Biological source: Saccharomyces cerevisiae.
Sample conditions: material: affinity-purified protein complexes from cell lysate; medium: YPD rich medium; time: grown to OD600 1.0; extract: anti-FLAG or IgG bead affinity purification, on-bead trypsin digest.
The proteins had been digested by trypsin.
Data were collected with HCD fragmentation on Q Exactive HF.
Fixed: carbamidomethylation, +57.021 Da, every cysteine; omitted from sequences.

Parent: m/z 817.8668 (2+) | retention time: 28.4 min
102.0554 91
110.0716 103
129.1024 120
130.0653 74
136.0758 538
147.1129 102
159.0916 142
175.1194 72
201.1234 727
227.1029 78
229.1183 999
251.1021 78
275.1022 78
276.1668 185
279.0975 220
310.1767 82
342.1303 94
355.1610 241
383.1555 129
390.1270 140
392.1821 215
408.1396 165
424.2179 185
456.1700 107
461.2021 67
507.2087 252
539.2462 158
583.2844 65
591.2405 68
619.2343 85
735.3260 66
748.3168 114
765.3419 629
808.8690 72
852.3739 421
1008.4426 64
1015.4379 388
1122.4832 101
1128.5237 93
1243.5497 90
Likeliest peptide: VEYDIYSPEDNYK
Confidence: firm, 99%
Mods: none
Molecular formula: C74H103N15O27
Cleavages seen: 10 of 12
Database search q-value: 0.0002
From protein: Oxalate--CoA ligase (PCS60, P38137)
Residues: 150-162
Explained peaks:
102.0554 → imm(E)
129.1024 → y1-H2O
136.0758 → imm(Y)
147.1129 → y1
201.1234 → a2
227.1029 → int. PE
229.1183 → b2
251.1021 → int. YS
279.0975 → int. YD
310.1767 → y2
342.1303 → int. PED
390.1270 → int. EYD-H2O
392.1821 → b3
408.1396 → int. EYD
424.2179 → y3
456.1700 → int. PEDN
507.2087 → b4
539.2462 → y4
619.2343 → int. PEDNY
748.3168 → y6-NH3
765.3419 → y6
852.3739 → y7
1015.4379 → y8
1128.5237 → y9
1243.5497 → y10